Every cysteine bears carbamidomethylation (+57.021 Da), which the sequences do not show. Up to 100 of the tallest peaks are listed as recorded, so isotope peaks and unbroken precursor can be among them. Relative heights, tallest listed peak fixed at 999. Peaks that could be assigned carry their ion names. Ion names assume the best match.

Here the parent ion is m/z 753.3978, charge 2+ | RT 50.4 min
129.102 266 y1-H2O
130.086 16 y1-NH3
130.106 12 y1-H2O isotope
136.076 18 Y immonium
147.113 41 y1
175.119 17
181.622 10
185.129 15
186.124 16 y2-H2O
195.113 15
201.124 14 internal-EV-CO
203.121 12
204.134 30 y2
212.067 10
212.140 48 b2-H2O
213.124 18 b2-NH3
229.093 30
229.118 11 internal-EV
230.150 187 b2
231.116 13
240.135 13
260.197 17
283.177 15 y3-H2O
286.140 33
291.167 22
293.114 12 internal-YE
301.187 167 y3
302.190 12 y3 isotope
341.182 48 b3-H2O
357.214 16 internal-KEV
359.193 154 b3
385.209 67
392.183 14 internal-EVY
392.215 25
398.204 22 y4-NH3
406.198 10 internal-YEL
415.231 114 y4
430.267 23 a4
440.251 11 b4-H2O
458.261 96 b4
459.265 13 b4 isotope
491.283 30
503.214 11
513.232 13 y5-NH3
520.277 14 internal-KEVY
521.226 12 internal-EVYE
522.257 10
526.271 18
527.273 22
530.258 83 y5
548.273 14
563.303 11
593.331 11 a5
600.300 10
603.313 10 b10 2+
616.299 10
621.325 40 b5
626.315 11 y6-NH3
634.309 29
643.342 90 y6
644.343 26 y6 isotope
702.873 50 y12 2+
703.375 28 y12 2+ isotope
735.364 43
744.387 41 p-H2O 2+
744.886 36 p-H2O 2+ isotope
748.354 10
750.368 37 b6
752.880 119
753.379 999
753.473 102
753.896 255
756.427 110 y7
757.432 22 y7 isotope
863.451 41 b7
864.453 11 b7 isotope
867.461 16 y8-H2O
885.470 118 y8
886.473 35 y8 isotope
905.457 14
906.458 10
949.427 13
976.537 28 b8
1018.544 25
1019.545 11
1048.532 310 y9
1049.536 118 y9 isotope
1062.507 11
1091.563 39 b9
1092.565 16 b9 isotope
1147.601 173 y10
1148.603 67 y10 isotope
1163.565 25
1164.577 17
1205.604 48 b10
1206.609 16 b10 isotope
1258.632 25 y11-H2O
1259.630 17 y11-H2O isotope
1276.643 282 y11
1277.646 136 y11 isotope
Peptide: TKEVYELLDNPGK
Reliability: 0.99
Alternative assignments: n/a
Modifications: none | Calculated mass: 1504.7773 Da | Intensity explained: 63% | Cleavages seen: 12 of 12 | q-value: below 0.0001 | Precursor neutral mass: 1504.781 Da

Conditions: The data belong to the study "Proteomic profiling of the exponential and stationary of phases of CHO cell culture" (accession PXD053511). Species sampled: Cricetulus griseus. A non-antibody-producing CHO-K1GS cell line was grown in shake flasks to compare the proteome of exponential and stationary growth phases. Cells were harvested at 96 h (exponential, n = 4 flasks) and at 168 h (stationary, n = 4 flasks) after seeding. The sample: strain: CHO-K1GS (non-antibody producing); material: cell pellet; medium: CD FortiCHO with 4 mM L-glutamine; treatment: cycloheximide before harvest; dose: 100 µg/ml for 5 min; time: 96 h (exponential phase). Digestion enzyme: trypsin. Mass spectrometer: Orbitrap Eclipse. Fragmentation method: HCD.